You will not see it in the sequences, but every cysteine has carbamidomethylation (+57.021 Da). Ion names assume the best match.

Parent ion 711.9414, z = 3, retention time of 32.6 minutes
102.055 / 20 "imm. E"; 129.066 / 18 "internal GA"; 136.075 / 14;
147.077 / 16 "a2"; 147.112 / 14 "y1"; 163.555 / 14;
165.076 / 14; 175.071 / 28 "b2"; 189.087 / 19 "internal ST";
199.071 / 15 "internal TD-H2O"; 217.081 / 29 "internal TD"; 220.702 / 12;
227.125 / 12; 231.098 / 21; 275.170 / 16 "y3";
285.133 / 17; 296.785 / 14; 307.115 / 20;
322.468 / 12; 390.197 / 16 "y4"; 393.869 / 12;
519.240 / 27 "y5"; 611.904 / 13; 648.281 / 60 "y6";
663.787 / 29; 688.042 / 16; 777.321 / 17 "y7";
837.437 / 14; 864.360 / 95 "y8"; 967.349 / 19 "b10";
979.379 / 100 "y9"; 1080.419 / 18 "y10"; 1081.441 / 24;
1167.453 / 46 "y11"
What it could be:
1. SSSGSTDSEESTDSEEEDGAK, firm, 99%
Modified residues: none
Monoisotopic mass: 2132.7989 Da
Matched intensity: 69%
From protein: Serine/threonine-protein phosphatase 6 regulatory subunit 3 (PPP6R3, Q5H9R7)
Position in protein: 638-658
Order taken from the database: S3-E10, G19-A20

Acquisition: Sample origin: Homo sapiens. Recorded for this sample: material: FFPE prostate tissue; extract: whole cell protein extract; method: super-SILAC spike-in, SAX fractionation, Q Exactive. Proteolysis: trypsin. Ion dissociation was performed by HCD.